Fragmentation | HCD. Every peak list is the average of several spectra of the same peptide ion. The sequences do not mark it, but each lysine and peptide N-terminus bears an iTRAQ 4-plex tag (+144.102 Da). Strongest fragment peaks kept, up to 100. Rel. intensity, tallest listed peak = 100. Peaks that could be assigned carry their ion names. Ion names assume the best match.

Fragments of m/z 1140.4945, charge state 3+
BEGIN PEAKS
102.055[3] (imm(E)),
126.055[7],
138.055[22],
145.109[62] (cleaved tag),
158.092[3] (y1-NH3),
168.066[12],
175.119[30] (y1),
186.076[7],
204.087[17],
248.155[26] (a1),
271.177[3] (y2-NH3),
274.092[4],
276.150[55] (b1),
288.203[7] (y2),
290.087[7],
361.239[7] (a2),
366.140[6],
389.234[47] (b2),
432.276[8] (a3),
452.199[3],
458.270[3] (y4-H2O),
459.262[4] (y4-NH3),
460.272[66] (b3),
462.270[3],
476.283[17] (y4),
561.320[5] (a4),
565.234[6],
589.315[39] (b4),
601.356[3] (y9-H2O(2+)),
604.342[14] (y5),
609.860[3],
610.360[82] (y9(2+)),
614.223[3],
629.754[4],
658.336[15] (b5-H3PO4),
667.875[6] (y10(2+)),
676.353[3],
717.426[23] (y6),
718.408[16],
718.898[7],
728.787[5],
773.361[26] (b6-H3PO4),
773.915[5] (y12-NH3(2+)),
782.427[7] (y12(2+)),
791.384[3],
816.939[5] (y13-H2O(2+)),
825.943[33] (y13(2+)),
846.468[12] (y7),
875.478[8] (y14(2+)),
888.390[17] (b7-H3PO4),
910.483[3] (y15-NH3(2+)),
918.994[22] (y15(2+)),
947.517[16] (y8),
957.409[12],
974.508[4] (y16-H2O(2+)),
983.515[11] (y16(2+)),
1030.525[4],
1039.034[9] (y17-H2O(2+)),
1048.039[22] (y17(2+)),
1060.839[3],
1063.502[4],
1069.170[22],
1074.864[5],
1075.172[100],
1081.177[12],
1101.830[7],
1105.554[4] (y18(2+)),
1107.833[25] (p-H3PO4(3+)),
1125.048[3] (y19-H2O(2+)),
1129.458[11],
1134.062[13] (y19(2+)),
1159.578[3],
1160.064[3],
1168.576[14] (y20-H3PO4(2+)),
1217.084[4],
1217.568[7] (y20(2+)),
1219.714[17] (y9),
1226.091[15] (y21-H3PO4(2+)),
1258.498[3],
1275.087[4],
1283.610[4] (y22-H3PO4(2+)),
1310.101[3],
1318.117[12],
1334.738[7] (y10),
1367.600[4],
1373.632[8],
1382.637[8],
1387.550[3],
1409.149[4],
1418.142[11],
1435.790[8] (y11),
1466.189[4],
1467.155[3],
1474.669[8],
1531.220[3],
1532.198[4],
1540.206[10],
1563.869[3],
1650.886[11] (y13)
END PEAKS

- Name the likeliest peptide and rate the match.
  MLAES[Phospho]DDS[Phospho]GDEESVSQTDKTELQSTLR, strong, 95%

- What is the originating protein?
  Oxysterol-binding protein 1 (Osbp, Q3B7Z2), residues 184 to 210.

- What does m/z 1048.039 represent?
  The ion observed at m/z 1048.039 is y17(2+). It represents the last 17 residues (EESVSQTDKTELQSTLR), charge 2+.

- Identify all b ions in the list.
  b1, b2, b3 and b4.